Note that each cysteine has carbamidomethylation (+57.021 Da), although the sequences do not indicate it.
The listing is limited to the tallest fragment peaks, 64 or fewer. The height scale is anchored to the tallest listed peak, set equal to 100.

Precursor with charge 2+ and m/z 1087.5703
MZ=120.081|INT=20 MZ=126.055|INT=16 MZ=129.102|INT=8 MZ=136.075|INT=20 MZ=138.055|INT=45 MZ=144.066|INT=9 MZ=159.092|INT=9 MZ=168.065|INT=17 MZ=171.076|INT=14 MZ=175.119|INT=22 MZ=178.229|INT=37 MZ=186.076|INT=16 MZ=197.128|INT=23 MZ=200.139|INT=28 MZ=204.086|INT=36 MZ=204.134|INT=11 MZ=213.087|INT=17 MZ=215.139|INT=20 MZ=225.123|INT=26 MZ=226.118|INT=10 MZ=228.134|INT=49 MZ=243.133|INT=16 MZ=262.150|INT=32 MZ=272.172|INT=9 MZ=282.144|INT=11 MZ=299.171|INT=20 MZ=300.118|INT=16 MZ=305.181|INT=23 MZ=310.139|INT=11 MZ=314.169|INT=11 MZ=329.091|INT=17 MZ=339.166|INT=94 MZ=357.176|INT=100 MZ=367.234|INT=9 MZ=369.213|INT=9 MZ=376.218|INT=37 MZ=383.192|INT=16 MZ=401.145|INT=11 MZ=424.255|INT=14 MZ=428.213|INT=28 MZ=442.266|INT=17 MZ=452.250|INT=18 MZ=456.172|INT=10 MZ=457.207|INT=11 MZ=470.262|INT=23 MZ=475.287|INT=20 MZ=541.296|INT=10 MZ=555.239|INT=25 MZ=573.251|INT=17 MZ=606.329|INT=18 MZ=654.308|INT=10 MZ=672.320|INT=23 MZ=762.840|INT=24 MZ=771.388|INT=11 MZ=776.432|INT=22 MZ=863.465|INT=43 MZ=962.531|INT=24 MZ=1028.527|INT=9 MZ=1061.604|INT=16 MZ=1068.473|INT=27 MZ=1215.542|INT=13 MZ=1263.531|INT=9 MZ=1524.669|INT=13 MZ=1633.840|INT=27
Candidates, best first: none found

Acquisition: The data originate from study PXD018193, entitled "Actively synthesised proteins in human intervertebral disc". The sample was sourced from Homo sapiens. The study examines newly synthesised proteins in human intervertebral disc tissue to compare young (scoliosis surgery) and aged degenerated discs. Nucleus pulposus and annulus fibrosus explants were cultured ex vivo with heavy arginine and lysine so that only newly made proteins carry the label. Sample conditions: material: annulus fibrosus; treatment: ex vivo explant culture with heavy arginine and lysine in hypoxia (1% oxygen); time: 7 days; medium: arginine- and lysine-free alpha-MEM with 10% dialysed FBS, Arg6 and Lys4. The enzyme used for digestion was trypsin. Instrument used: Orbitrap Fusion Lumos. Fragmentation used: HCD.